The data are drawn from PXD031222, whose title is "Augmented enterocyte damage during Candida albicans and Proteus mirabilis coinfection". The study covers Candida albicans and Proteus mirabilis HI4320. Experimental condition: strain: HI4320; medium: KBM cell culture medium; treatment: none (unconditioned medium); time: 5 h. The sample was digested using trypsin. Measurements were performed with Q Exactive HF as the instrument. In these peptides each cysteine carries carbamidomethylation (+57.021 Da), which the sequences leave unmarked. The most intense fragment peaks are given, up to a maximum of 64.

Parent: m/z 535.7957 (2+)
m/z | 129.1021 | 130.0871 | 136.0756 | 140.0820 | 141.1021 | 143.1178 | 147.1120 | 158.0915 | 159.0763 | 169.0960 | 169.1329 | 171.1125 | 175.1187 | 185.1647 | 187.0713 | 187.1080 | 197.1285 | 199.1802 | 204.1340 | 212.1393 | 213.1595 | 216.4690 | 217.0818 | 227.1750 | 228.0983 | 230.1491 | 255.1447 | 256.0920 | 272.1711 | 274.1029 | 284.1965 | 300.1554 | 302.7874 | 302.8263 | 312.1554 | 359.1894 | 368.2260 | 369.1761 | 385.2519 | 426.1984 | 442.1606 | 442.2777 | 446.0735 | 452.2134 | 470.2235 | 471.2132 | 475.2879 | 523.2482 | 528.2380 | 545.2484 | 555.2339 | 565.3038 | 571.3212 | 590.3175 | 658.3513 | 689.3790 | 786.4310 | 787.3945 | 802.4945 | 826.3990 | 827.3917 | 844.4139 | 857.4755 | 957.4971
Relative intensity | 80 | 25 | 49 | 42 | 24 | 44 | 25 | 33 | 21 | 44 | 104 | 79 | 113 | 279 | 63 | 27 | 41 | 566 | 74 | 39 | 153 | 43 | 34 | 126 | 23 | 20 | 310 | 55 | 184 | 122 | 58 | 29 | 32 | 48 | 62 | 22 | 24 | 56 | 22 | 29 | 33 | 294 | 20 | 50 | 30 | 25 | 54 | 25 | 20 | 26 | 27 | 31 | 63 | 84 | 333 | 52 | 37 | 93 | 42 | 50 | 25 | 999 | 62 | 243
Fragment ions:
- y8, 844.4139
- a2, 199.1802
- y6, 658.3513
- y2-NH3, 255.1447
- y4, 442.2777
- y9, 957.4971
- y2, 272.1711
- b2, 227.1750
- int(GES), 274.1029
- y1, 175.1187
- y7, 787.3945
- int(LG), 171.1125
- int(GE), 187.0713
- y5, 571.3212
- b3, 284.1965
- int(GES-H2O), 256.0920
- y8-H2O, 826.3990
- int(LG-CO), 143.1178
- int(ES), 217.0818
- y1-NH3, 158.0915
- int(LGE), 300.1554
- y8-NH3, 827.3917
- y3-NH3, 368.2260
- y3, 385.2519
- int(GE-CO), 159.0763
Interpretation: ILGESEGLPR [99%]
PTMs: none; Chemical formula: C46H79N13O16; Bonds covered: 9 of 9; Protein's organism: Proteus mirabilis; Order taken from the database: none
Looks chimeric with: IVAPVDGTIGK (2+), giving y1 147.1120, y2 204.1340, b2 213.1595, y5 475.2879, y6 590.3175, y7 689.3790, y8 786.4310, y9 857.4755